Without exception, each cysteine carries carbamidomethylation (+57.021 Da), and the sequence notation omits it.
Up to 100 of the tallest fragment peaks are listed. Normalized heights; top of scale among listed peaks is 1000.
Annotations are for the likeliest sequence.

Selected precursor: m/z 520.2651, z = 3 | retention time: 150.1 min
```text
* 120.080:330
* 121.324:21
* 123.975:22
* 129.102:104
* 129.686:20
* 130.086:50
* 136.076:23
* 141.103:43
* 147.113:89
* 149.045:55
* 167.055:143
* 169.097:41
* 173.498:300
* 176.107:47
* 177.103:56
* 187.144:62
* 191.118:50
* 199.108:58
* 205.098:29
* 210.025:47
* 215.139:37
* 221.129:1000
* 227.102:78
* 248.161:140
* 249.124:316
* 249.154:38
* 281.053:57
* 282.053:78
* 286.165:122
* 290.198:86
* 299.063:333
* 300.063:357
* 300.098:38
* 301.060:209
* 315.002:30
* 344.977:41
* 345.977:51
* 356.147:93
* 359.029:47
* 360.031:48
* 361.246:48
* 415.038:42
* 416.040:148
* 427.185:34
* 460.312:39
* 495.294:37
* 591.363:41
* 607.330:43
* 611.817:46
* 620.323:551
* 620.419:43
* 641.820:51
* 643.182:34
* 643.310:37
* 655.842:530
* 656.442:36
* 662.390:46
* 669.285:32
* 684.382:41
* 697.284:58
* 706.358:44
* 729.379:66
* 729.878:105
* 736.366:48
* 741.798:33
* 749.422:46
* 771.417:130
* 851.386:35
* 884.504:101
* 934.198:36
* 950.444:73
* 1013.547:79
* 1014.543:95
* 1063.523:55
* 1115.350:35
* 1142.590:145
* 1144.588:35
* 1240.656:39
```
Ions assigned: {"y1": 147.113, "y2": 248.161, "y3": 361.246, "y4": 460.312, "y5": 591.363, "y6": 662.390, "y7": 749.422, "y9": 1013.547, "y10": 1142.590, "y11++": 620.323, "y12++": 655.842, "y13++": 729.379, "b2": 249.124, "b6": 697.284, "y1-H2O": 129.102, "y1-NH3": 130.086, "a2": 221.129, "a6": 669.285, "internal-AP-CO": 141.103, "internal-AP": 169.097, "internal-LT-CO": 187.144, "internal-PE-CO": 199.108, "internal-LT": 215.139, "internal-PE": 227.102, "imm(F)": 120.080, "y13++ M+1": 729.878, "y9 M+1": 1014.543}
Match: TFAPEEISAMVLTK with a sodium ion in place of a proton (+21.982 Da) (unlocalised)
Confidence in the match: 0.90
Also possible: n/a
Precursor neutral mass: 1557.773 Da

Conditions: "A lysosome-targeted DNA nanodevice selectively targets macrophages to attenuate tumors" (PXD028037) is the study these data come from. Species: Mus musculus. Digestion: trypsin. For these measurements the instrument was Orbitrap Fusion Lumos and fragmentation was done by HCD.